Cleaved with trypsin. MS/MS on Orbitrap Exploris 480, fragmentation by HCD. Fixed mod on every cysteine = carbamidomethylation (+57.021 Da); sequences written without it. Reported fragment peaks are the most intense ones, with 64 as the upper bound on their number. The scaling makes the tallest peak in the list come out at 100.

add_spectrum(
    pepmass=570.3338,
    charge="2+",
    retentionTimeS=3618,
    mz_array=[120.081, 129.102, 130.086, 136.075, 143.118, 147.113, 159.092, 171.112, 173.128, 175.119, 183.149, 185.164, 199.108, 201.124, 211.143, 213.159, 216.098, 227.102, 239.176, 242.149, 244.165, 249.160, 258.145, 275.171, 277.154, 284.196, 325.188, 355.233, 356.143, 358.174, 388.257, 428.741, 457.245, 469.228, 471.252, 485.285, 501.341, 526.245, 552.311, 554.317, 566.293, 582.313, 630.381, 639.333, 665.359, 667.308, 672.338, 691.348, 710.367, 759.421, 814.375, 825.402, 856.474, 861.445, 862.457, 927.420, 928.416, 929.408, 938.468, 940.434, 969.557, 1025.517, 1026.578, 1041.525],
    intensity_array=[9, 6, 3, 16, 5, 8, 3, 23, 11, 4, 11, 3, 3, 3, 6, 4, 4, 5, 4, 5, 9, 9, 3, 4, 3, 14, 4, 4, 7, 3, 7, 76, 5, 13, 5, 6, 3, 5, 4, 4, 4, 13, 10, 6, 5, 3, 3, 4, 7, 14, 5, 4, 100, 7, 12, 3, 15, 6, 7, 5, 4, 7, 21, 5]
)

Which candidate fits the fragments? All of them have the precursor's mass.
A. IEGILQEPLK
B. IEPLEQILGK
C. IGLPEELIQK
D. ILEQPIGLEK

The answer is C, IGLPEELIQK.

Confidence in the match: 99%
Ions assigned: 129.102 is y1-18, 130.086 is y1-17, 143.118 is a2, 147.113 is y1, 171.112 is b2, 183.149 is internal-LP-28, 199.108 is internal-PE-28, 211.143 is internal-LP, 227.102 is internal-PE, 242.149 is internal-IQ, 258.145 is y2-17, 275.171 is y2, 284.196 is b3, 355.233 is internal-LIQ, 356.143 is internal-PEE, 388.257 is y3, 428.741 is y7^2, 469.228 is internal-LPEE, 485.285 is y8^2, 501.341 is y4, 582.313 is internal-PEELI, 630.381 is y5, 639.333 is b6, 710.367 is internal-PEELIQ, 759.421 is y6, 856.474 is y7, 969.557 is y8, 1026.578 is y9